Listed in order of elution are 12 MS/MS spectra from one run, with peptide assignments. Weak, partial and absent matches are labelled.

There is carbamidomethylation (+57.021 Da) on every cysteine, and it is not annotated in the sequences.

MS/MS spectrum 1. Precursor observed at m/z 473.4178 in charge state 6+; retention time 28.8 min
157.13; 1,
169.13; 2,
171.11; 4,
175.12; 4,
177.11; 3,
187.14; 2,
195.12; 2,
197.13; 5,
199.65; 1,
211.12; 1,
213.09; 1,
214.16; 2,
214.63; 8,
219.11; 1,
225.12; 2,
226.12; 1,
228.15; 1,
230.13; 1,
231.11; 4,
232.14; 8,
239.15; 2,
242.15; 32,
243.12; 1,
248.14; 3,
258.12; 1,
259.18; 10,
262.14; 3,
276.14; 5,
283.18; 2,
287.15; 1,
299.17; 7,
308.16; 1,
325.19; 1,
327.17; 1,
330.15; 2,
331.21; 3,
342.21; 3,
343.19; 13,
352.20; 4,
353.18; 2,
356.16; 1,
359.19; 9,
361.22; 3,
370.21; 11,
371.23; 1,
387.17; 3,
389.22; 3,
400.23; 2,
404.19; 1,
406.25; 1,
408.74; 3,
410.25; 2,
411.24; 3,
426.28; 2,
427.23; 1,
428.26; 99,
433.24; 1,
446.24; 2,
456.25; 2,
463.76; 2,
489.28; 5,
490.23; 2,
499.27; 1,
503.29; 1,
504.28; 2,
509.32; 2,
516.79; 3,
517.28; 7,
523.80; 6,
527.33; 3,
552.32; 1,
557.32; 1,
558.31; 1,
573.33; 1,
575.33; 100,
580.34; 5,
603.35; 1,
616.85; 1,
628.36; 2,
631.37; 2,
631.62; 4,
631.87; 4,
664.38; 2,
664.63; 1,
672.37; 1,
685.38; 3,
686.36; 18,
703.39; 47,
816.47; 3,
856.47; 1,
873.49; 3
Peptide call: unidentified
Neutral mass: 2834.463 Da

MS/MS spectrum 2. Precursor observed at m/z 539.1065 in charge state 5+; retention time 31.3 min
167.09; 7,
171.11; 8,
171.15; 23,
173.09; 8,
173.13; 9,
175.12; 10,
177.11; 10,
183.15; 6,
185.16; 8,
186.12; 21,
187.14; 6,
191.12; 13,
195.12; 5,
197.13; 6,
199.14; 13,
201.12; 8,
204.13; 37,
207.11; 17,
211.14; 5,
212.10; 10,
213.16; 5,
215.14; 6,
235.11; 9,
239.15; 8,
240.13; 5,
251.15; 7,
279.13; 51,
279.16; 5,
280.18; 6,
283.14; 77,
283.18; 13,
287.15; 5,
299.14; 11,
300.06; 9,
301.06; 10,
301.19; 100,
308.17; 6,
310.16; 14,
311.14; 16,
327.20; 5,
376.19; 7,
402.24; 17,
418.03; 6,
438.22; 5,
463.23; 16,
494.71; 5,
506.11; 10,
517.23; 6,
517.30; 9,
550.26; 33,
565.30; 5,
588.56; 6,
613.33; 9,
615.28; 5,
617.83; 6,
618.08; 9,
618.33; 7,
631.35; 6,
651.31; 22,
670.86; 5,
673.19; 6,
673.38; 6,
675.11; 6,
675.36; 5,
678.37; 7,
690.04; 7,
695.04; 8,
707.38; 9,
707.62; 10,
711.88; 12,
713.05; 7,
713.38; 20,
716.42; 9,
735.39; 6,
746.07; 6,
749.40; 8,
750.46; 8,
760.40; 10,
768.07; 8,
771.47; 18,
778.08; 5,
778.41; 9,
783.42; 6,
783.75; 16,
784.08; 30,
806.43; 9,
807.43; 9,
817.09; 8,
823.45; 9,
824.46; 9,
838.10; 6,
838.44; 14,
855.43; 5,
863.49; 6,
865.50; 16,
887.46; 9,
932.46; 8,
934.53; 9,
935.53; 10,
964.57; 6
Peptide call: VVAMSVKTGKVLKTVSLEGLTSSNSR
Conf.: fairly confident, 90%
Formula: C115H207N33O38S; Neutral mass: 2690.496 Da; Order taken from the database: A3-V15, S16-G19, N24-S25
Fragment annotation: 171.15 (a2) | 175.12 (y1) | 199.14 (b2) | 376.19 (y3) | 463.23 (y4) | 550.26 (y5) | 651.31 (y6) | 771.47 (b15++) | 964.57 (b19++)

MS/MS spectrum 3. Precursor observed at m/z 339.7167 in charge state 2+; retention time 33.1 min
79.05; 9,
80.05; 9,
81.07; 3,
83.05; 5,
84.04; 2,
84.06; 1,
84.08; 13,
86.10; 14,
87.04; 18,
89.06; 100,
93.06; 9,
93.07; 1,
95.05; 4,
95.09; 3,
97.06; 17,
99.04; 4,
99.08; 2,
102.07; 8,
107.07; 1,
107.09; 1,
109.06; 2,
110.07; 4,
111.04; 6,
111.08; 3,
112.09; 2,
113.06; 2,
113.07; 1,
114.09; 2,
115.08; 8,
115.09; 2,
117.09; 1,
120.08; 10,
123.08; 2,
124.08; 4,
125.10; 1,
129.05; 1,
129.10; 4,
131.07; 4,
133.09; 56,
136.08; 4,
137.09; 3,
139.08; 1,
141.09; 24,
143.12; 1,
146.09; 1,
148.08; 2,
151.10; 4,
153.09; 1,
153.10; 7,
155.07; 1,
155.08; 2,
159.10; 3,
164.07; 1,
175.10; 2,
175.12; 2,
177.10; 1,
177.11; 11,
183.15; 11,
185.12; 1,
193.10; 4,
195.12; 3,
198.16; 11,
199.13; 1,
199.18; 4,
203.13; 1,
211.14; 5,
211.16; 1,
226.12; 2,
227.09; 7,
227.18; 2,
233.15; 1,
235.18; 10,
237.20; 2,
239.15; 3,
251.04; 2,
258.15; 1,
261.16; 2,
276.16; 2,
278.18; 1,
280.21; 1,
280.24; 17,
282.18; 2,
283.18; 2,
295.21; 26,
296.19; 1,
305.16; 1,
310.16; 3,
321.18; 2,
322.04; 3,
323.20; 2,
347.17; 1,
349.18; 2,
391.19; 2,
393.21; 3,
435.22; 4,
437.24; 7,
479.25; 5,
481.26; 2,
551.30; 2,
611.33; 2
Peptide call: unassigned
Neutral mass: 677.419 Da

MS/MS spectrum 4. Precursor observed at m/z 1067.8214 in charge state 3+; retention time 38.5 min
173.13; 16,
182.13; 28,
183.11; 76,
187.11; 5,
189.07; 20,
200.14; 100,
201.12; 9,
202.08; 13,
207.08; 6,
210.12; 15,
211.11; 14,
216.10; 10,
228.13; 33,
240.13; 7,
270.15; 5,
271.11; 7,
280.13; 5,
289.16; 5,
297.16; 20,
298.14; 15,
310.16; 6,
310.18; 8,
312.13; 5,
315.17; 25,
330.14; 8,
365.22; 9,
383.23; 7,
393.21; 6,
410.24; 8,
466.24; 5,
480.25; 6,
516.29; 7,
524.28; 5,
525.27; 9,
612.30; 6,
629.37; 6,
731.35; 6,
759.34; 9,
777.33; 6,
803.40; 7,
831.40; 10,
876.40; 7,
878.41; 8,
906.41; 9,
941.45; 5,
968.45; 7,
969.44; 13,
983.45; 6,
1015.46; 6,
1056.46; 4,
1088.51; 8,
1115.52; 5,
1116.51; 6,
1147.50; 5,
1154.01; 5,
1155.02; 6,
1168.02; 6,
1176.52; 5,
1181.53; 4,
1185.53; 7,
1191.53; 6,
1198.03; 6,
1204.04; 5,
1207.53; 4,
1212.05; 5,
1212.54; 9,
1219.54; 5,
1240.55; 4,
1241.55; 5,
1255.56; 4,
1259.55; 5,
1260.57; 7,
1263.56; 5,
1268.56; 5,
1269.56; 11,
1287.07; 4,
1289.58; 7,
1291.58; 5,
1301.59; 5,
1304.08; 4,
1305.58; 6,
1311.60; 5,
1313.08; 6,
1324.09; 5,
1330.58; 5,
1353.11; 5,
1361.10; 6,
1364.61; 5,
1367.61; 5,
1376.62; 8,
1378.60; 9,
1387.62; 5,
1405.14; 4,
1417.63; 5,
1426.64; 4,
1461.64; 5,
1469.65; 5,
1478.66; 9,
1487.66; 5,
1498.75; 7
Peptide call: SLNILDESSTEECSM(+15.99)QPSKLDIGTDIM(+15.99)R
Conf.: doubtful, 25%
Neutral mass: 3200.442 Da
Fragment annotation: 173.13 (a2) | 183.11 (b2-H2O) | 201.12 (b2) | 297.16 (b3-H2O) | 298.14 (b3-NH3) | 315.17 (b3) | 410.24 (b4-H2O) | 525.27 (y9++) | 803.40 (y7-H2O) | 941.45 (b9-H2O) | 1301.59 (b12-NH3) | 1378.60 (y24-H2O++) | 1387.62 (y24++) | 1478.66 (b13)

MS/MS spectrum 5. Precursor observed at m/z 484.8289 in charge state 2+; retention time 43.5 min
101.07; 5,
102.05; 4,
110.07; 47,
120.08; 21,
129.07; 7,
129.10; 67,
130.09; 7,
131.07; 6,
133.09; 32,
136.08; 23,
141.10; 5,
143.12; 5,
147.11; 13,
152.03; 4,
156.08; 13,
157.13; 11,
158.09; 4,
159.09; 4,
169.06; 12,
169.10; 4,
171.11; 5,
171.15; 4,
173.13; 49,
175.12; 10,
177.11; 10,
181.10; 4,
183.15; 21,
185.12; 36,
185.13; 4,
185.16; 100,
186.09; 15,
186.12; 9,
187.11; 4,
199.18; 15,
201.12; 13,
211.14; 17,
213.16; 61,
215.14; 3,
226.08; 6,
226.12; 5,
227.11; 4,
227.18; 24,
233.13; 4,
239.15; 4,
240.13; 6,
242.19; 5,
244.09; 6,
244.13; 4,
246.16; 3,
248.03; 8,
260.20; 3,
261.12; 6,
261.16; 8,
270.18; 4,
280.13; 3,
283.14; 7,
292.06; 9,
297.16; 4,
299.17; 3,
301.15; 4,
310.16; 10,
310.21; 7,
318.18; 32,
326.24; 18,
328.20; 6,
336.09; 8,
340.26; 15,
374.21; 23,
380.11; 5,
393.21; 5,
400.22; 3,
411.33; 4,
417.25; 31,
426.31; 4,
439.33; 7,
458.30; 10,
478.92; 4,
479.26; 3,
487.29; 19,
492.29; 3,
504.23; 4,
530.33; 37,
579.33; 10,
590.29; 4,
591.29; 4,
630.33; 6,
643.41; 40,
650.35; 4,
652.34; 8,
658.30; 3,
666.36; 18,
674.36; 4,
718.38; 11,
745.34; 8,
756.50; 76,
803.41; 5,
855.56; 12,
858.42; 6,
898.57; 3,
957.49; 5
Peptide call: VLLAAQLIK
Conf.: doubtful, 30%
Neutral mass: 967.643 Da
Fragment annotation: 101.07 (immonium Q) | 129.10 (y1-H2O) | 130.09 (y1-NH3) | 147.11 (y1) | 185.16 (a2) | 213.16 (b2) | 242.19 (y2-H2O) | 260.20 (y2) | 326.24 (b3) | 643.41 (y6) | 756.50 (y7)

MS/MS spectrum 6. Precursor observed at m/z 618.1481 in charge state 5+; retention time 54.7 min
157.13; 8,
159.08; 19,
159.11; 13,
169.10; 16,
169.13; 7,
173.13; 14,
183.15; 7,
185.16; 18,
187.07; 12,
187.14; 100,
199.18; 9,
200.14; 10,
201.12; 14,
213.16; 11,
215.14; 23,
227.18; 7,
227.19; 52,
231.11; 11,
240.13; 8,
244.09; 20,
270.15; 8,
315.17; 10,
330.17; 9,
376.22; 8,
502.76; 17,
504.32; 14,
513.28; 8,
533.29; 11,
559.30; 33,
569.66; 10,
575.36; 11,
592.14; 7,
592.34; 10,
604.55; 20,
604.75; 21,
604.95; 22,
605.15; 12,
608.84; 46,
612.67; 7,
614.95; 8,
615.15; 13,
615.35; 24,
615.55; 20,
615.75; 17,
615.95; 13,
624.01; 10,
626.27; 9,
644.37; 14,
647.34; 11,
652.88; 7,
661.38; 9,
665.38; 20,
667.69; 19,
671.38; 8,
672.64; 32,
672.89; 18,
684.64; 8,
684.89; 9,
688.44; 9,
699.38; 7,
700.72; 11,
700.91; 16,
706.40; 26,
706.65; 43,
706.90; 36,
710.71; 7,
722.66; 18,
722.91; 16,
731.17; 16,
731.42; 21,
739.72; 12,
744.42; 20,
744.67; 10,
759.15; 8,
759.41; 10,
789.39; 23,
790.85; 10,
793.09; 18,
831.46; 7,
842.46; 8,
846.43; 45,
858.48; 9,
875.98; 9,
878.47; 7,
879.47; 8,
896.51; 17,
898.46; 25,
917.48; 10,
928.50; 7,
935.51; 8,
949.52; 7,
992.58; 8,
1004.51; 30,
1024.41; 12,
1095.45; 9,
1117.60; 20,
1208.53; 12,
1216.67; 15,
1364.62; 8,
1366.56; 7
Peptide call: unassigned
Neutral mass: 3085.704 Da

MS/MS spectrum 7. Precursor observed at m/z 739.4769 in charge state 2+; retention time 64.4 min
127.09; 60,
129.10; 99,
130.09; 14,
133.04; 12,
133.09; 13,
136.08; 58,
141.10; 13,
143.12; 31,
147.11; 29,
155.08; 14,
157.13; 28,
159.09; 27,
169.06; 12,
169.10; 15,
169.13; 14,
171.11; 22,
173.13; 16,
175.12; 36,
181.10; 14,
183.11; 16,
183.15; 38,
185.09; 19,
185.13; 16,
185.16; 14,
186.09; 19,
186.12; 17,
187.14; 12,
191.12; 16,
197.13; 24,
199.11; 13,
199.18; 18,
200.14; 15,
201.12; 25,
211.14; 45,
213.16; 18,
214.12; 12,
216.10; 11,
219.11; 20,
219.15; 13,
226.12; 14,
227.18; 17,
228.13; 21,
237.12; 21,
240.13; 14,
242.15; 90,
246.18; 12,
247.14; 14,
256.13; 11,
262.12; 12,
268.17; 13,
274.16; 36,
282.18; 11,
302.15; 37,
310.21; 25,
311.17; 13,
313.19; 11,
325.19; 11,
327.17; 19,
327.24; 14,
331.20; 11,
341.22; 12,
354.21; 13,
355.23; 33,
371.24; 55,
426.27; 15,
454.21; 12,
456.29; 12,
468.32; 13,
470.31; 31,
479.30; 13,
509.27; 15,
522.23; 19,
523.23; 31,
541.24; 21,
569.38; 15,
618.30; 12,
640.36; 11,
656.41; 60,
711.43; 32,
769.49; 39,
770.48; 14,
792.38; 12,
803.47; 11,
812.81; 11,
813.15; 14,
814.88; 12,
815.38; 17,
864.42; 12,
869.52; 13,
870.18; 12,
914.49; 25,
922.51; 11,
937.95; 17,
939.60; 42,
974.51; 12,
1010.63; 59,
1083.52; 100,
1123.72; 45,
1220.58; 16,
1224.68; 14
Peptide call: GAIILAK(+42.01)LSVVPVR
Conf.: confident, 99%
Formula: C69H124N18O17; Source protein: Small ribosomal subunit protein uS5 (RpS2, P31009); Neutral mass: 1476.939 Da; Order taken from the database: G1-I3, P12-V13
Fragment annotation: 143.12 (immonium K(ac)) | 175.12 (y1) | 242.15 (b3) | 327.24 (a4) | 354.21 (y3-NH3) | 355.23 (b4) | 371.24 (y3) | 468.32 (b5) | 470.31 (y4) | 569.38 (y5) | 656.41 (y6) | 769.49 (y7) | 939.60 (y8) | 1010.63 (y9) | 1123.72 (y10)

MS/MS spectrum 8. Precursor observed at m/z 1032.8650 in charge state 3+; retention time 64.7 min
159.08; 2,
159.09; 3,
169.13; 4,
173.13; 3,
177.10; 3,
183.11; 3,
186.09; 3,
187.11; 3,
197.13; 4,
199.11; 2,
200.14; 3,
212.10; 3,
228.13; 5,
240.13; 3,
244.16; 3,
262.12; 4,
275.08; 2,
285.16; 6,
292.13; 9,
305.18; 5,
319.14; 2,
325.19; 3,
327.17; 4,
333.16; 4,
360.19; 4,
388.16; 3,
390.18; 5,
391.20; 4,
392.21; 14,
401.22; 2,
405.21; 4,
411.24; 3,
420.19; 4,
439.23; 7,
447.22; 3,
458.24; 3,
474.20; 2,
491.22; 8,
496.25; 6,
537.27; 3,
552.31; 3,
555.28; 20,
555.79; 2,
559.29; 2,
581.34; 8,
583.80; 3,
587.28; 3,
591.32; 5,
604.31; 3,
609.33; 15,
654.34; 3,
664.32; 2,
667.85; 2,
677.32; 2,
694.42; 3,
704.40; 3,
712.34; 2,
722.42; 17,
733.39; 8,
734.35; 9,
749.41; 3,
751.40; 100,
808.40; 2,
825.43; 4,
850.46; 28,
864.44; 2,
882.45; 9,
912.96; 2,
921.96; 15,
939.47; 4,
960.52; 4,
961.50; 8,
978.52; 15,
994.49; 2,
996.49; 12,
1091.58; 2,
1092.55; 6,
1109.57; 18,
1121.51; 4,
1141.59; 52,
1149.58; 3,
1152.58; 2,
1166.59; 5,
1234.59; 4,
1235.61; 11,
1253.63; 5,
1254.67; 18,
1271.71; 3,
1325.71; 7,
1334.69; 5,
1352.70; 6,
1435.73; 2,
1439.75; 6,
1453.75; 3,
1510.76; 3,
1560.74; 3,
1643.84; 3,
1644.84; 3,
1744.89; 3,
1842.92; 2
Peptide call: (+42.01)-KGGPGGIICNIGSVTGFNAIYQVPVYSGTK
Conf.: confident, 99%
Formula: C139H218N36O42S; Neutral mass: 3095.573 Da; Order taken from the database: K1-G2, P4-G5, G28-K30
Fragment annotation: 159.08 (int TG) | 169.13 (int VP-CO) | 186.09 (int NA) | 187.11 (int SV) | 197.13 (int VP) | 200.14 (a2) | 212.10 (int GGP) | 228.13 (b2) | 262.12 (int FN) | 275.08 (int CN) | 285.16 (b3) | 292.13 (int YQ) | 305.18 (y3) | 319.14 (int GFN) | 325.19 (int QVP) | 333.16 (int FNA) | 360.19 (int PVY) | 388.16 (int ICN) | 390.18 (int GFNA) | 391.20 (int YQV) | 392.21 (y4) | 405.21 (int IYQ) | 411.24 (a5) | 420.19 (int TGFN) | 439.23 (b5) | 447.22 (int PVYS) | 496.25 (b6) | 537.27 (y5-H2O) | 555.28 (y5) | 581.34 (a7) | 583.80 (b12++) | 591.32 (b7-H2O) | 609.33 (b7) | 654.34 (y6) | 667.85 (b14-H2O++) | 694.42 (a8) | 704.40 (b8-H2O) | 722.42 (b8) | 733.39 (y7-H2O) | 751.40 (y7) | 850.46 (y8) | 864.44 (b9-H2O) | 882.45 (b9) | 912.96 (b19-H2O++) | 921.96 (b19++) | 960.52 (y9-H2O) | 961.50 (y9-NH3) | 978.52 (y9) | 996.49 (b10) | 1092.55 (b11-NH3) | 1109.57 (b11) | 1141.59 (y10) | 1149.58 (b12-NH3) | 1166.59 (b12) | 1235.61 (b13-H2O) | 1253.63 (b13) | 1254.67 (y11) | 1325.71 (y12) | 1334.69 (b14-H2O) | 1352.70 (b14) | 1435.73 (b15-H2O) | 1439.75 (y13) | 1453.75 (b15) | 1510.76 (b16) | 1643.84 (y15) | 1644.84 (y15 isotope) | 1744.89 (y16) | 1842.92 (b19)

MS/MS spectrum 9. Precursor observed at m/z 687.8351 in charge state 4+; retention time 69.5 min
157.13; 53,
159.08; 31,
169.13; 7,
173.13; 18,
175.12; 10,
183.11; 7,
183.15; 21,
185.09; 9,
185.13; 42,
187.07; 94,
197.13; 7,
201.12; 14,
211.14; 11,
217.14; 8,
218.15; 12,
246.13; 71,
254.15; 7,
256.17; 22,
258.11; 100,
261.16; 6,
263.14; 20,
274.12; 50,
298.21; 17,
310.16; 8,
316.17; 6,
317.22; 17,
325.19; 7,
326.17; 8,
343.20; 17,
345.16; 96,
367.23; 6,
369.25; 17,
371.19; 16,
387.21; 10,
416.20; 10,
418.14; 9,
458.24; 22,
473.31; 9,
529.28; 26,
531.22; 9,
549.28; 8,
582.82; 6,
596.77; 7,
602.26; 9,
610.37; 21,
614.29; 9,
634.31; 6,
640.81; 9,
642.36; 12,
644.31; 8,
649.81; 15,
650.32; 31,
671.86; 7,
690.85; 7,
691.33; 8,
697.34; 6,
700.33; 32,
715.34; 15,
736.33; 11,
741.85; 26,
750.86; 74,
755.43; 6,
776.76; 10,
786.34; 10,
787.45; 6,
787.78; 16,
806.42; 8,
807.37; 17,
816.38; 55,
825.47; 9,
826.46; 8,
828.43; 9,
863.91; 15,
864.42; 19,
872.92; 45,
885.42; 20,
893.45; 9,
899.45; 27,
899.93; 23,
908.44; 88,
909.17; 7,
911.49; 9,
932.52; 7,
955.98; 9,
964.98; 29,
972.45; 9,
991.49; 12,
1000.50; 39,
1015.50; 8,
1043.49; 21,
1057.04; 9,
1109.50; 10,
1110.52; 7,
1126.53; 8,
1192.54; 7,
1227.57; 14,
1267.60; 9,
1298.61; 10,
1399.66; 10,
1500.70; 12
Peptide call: unassigned
Neutral mass: 2747.311 Da

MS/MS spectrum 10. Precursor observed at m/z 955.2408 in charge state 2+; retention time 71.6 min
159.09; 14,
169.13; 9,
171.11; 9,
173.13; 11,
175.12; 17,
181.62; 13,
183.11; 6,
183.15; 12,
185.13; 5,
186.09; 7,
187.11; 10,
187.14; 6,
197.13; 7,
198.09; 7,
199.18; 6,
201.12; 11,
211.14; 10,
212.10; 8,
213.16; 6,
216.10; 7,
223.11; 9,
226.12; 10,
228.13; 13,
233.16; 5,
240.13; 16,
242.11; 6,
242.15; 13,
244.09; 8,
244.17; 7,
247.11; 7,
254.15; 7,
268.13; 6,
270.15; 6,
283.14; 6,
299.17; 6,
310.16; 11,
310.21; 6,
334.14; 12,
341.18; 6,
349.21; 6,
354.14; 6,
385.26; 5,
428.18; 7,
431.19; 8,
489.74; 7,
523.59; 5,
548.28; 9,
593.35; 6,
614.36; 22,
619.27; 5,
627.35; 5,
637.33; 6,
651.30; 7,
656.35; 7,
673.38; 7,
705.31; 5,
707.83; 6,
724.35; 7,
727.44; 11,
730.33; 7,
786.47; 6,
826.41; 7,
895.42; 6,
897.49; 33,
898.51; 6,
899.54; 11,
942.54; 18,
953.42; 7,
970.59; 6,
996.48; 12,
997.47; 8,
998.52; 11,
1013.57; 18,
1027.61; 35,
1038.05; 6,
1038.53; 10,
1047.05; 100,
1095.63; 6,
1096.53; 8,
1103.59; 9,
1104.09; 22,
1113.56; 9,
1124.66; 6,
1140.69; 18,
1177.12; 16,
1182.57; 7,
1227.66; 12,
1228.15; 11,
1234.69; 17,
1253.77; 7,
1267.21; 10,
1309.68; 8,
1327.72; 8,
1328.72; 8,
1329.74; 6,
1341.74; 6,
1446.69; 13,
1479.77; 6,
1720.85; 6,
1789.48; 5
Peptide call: no reliable match
Neutral mass: 1908.467 Da

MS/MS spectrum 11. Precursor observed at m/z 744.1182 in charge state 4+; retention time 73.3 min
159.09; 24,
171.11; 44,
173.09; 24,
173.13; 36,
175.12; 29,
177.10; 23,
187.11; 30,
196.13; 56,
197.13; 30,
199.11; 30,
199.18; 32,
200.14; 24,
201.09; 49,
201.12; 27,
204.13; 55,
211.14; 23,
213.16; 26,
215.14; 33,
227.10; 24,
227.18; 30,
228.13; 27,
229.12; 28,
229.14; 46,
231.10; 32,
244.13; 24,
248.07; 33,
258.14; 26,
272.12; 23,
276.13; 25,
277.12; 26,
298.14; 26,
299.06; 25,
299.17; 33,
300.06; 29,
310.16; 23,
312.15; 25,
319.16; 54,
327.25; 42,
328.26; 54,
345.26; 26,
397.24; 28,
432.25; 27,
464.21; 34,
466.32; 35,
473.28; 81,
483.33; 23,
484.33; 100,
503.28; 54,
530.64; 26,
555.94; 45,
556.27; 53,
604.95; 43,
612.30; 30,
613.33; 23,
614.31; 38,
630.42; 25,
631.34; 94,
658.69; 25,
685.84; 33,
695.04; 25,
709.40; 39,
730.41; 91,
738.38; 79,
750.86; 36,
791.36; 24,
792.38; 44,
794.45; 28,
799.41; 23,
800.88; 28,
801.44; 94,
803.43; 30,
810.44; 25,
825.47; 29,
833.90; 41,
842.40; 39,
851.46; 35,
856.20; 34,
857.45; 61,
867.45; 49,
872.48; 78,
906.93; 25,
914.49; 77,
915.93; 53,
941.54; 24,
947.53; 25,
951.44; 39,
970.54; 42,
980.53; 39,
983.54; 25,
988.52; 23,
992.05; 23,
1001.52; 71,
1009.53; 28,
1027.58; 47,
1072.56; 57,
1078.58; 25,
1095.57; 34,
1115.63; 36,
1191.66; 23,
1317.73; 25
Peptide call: unknown
Neutral mass: 2972.444 Da

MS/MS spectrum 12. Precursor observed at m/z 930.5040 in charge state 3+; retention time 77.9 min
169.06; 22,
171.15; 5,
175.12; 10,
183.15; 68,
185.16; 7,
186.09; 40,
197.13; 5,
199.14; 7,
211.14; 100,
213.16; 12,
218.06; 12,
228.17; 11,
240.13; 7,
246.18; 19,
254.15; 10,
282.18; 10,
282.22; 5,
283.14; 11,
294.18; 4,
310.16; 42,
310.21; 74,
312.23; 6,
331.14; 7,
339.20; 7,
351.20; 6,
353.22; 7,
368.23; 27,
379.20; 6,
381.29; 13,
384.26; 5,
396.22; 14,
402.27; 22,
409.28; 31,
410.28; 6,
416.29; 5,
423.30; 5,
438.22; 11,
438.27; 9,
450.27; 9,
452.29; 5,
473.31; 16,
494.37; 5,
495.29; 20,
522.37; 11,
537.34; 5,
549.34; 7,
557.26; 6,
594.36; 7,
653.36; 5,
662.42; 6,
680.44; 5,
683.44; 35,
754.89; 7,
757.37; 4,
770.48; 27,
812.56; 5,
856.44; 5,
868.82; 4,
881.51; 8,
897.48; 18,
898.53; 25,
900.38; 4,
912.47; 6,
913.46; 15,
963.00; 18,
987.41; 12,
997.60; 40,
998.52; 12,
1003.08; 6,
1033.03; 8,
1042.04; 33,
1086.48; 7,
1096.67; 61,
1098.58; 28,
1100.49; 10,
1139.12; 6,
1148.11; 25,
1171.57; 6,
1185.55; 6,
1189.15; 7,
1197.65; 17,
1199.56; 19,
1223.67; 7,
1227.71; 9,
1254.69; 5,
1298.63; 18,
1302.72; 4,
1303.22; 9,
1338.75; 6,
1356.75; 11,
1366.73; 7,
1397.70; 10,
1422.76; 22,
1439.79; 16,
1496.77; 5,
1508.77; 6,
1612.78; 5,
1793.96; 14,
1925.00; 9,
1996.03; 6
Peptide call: none found
Neutral mass: 2788.490 Da

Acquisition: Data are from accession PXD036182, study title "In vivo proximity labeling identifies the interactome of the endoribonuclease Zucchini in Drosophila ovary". Species: Drosophila melanogaster. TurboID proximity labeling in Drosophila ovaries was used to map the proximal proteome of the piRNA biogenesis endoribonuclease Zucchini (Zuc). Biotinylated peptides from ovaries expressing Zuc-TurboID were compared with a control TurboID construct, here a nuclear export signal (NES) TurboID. Recorded for this sample: material: ovary; genotype: transgenic Zucchini-TurboID; treatment: bait: Zucchini-TurboID; extract: streptavidin-enriched biotinylated peptides. The enzyme used for digestion was trypsin. The fragmentation method was HCD, and the measurements were made on Orbitrap Eclipse.